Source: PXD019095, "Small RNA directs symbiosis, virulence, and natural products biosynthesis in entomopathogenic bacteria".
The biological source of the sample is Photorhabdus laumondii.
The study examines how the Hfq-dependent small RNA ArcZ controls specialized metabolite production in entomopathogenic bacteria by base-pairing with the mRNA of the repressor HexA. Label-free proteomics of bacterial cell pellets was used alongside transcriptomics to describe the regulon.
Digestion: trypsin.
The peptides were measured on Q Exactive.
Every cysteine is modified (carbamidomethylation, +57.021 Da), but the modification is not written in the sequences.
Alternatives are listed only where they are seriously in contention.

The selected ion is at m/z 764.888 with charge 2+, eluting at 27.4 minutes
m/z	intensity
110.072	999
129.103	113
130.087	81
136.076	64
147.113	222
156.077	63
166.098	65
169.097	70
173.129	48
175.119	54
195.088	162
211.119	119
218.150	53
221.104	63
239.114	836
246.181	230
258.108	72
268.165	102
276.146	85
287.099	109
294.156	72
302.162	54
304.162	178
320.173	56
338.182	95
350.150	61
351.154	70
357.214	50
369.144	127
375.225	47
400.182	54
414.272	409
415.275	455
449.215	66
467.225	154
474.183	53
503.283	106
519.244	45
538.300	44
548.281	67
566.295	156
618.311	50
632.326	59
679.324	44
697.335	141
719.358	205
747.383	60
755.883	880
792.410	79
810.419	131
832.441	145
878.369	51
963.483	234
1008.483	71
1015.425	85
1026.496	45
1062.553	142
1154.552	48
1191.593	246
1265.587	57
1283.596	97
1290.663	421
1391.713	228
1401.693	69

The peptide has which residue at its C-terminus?
The residue is lysine (K).

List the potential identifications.
HTVEVMISEQEVK (confidence 0.99)

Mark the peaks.
- H immonium, 110.072
- y1-H2O, 129.103
- y1-NH3, 130.087
- y1, 147.113
- a2, 211.119
- b2-H2O, 221.104
- b2, 239.114
- y2, 246.181
- internal-EQ, 258.108
- b3-H2O, 320.173
- b3, 338.182
- y3-H2O, 357.214
- y3, 375.225
- b4, 467.225
- internal-SEQE, 474.183
- y4, 503.283
- a5, 538.300
- b5-H2O, 548.281
- b5, 566.295
- y5, 632.326
- b6-H2O, 679.324
- b6, 697.335
- y6, 719.358
- precursor-H2O^2, 755.883
- b7-H2O, 792.410
- b7, 810.419
- y7, 832.441
- y8, 963.483
- b9-H2O, 1008.483
- b9, 1026.496
- y9, 1062.553
- b10, 1154.552
- y10, 1191.593
- b11-H2O, 1265.587
- b11, 1283.596
- y11, 1290.663
- y12, 1391.713